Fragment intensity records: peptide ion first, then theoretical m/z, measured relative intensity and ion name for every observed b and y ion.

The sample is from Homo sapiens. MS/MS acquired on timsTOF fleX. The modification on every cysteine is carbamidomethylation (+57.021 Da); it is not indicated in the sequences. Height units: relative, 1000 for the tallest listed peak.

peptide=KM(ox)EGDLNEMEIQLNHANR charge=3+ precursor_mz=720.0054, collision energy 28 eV
360.199 787 [y3]
462.202 753 [b4]
483.267 1000 [y8++]
497.258 506 [y4]
547.789 517 [y9++]
611.301 618 [y5]
690.313 753 [b6]
724.385 427 [y6]
774.358 562 [b13++]
804.356 101 [b7]
852.443 562 [y7]
877.418 708 [y15++]
1015.457 775 [y17++]
1064.439 629 [b9]
1094.570 438 [y9]
1193.481 629 [b10]

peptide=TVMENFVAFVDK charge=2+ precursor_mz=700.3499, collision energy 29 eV
361.208 313 [y3]
461.206 301 [b4]
508.277 446 [y4]
575.249 458 [b5]
579.314 1000 [y5]
678.382 410 [y6]
722.318 542 [b6]
821.386 470 [b7]
825.451 380 [y7]
892.423 241 [b8]
939.493 530 [y8]
1039.492 133 [b9]
1068.536 259 [y9]
1138.560 271 [b10]
1199.577 614 [y10]

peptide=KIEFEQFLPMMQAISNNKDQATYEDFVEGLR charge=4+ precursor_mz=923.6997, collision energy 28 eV
345.224 399 [y3]
474.267 115 [y4]
518.279 1000 [b8++]
573.336 705 [y5]
614.796 344 [y10++]
647.340 306 [b5]
650.314 49 [y11++]
697.846 459 [b11++]
720.404 262 [y6]
761.875 437 [b12++]
797.394 361 [b13++]
835.431 268 [y7]
853.936 301 [b14++]
922.467 415 [b7]
949.948 634 [y16++]
954.473 333 [b16++]
964.473 339 [y8]
993.464 137 [y17++]
1035.551 208 [b8]
1050.006 262 [y18++]
1085.524 361 [y19++]
1127.537 372 [y9]
1133.056 475 [b19++]
1149.553 465 [y20++]
1215.074 229 [y21++]
1228.584 421 [y10]
1232.604 240 [b21++]
1263.644 186 [b10]
1283.127 109 [b22++]

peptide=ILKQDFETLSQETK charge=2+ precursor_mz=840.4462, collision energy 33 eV
355.270 422 [b3]
483.329 656 [b4]
505.262 456 [y4]
592.294 689 [y5]
598.356 522 [b5]
745.424 244 [b6]
806.425 333 [y7]
975.515 611 [b8]
1082.536 1000 [y9]
1088.599 222 [b9]
1197.563 433 [y10]
1325.622 433 [y11]
1432.732 233 [b12]
1453.717 467 [y12]

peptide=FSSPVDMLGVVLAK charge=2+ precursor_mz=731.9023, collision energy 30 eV
331.234 1000 [y3]
518.261 548 [b5]
586.392 712 [y6]
699.476 575 [y7]
830.517 575 [y8]
934.434 534 [b9]
945.544 603 [y9]
1141.665 986 [y11]

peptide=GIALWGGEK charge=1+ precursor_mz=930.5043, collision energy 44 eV
333.177 446 [y3]
390.198 1000 [y4]
541.313 555 [b5]
576.278 455 [y5]
598.335 646 [b6]
689.362 446 [y6]
760.399 609 [y7]

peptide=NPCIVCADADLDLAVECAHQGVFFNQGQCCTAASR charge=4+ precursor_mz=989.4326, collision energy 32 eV
665.304 403 [y6]
825.334 1000 [y7]
953.393 766 [y8]
1099.968 364 [y19++]
1278.569 688 [b23++]
1306.084 675 [y23++]

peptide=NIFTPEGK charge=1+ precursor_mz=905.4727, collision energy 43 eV
228.134 500 [b2]
333.177 482 [y3]
430.230 1000 [y4]
476.250 518 [b4]
531.277 500 [y5]
678.346 691 [y6]
702.346 245 [b6]
759.367 673 [b7]
791.430 618 [y7]

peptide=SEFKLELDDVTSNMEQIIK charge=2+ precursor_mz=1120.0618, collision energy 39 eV
605.329 823 [b5]
962.483 115 [b8]
962.498 344 [y8]
1063.545 1000 [y9]
1176.578 438 [b10]

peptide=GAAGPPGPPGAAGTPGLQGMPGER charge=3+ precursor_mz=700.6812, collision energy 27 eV
387.682 1000 [y7++]
444.224 991 [y8++]
451.230 114 [b6]
458.236 858 [y4]
508.251 553 [b7]
521.261 924 [y10++]
589.276 238 [y5]
600.296 810 [y12++]
605.304 86 [b8]
646.298 800 [y6]
702.357 505 [b9]
748.370 581 [y16++]
774.356 486 [y7]
796.896 695 [y17++]
830.416 562 [b11]
887.440 410 [y8]
901.453 533 [b12]
922.460 524 [y20++]
944.462 867 [y9]
958.474 172 [b13]
1041.515 800 [y10]
1059.522 600 [b14]
1199.584 495 [y12]
1213.596 372 [b16]

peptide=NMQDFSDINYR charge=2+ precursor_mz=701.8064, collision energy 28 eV
246.091 317 [b2]
338.182 360 [y2]
374.149 906 [b3]
452.225 1000 [y3]
489.176 770 [b4]
565.309 223 [y4]
636.245 518 [b5]
680.336 813 [y5]
723.277 223 [b6]
767.368 640 [y6]
838.304 626 [b7]
914.437 993 [y7]
951.388 432 [b8]
1029.464 583 [y8]
1065.431 309 [b9]
1157.522 309 [y9]